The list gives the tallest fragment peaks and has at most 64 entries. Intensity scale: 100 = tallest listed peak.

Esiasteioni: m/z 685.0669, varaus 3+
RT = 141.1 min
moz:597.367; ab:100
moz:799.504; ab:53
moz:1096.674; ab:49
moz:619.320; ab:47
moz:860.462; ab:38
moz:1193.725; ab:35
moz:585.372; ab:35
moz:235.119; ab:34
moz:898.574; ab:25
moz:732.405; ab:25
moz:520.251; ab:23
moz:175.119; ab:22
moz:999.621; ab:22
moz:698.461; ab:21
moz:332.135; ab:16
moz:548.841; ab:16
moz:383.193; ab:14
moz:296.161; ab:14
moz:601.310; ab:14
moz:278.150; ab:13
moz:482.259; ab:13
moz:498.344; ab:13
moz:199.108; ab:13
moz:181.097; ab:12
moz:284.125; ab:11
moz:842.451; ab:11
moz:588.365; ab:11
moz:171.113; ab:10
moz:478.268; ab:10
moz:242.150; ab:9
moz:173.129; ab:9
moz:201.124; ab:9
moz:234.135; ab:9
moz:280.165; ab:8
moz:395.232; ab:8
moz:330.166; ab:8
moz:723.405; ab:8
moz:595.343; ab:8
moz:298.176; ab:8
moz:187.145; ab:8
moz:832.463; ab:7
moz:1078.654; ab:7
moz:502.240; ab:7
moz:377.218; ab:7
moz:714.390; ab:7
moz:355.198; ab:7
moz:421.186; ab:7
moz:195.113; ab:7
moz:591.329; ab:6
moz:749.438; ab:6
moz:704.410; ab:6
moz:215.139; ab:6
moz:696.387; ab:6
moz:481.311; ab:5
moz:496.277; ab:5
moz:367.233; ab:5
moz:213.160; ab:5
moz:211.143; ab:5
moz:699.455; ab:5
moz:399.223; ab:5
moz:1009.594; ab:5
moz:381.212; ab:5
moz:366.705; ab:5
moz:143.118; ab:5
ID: HPN[+0.9840]AVVLQPPTVTISPLIR (0.98)
Modifications: deamidation on N3
Chemical formula: C94H157N25O26
Calculated monoisotopic mass: 2052.1732 Da
Share of listed intensity explained: 92%
Cleavages seen: 14 of 18
Protein: ATP synthase F(0) complex subunit e, mitochondrial (CELE_R04F11.2, Q21732)
Position in protein: 7-25
Stretches of unproven order: H1-P2, N3-A4, P16-I18
Marked peaks: y1 at 175.12 | y4 at 498.34 | y5 at 585.37 | y6 at 698.46 | y7 at 799.50 | y8 at 898.57 | y9 at 999.62 | y10 at 1096.67 | y10^2 at 548.84 | y11 at 1193.73 | y11^2 at 597.37 | b2 at 235.12 | b4 at 421.19 | b5 at 520.25 | b6 at 619.32 | b7 at 732.41 | b7^2 at 366.71 | b8 at 860.46 | y4-17 at 481.31 | y10-18 at 1078.65 | y11-18^2 at 588.37 | b3-18 at 332.14 | b5-18 at 502.24 | b6-18 at 601.31 | b7-18 at 714.39 | b8-18 at 842.45 | a6 at 591.33 | a7 at 704.41 | a8 at 832.46 | internal AV-28 at 143.12 | internal AV at 171.11 | internal TV-28 at 173.13 | internal PT-18 at 181.10 | internal TI-28 at 187.15 | internal PP at 195.11 | internal PT at 199.11 | internal TV at 201.12 | internal PL at 211.14 | internal VL at 213.16 | internal TI at 215.14 | internal LQ at 242.15 | internal PPT-18 at 278.15 | internal PTV-18 at 280.17 | internal PN[+0.9840]A at 284.13 | internal PPT at 296.16 | internal PTV at 298.18 | internal PN[+0.9840]AV at 383.19 | internal PPTV at 395.23 | internal PTVT at 399.22 | internal PN[+0.9840]AVV at 482.26 | internal PPTVT at 496.28 | internal PN[+0.9840]AVVL at 595.34

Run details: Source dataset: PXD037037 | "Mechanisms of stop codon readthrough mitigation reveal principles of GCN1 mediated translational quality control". Organisms in this study: Caenorhabditis elegans and Homo sapiens. Proteolytic enzyme: trypsin. The spectra come from Q Exactive HF, and fragmentation was by HCD.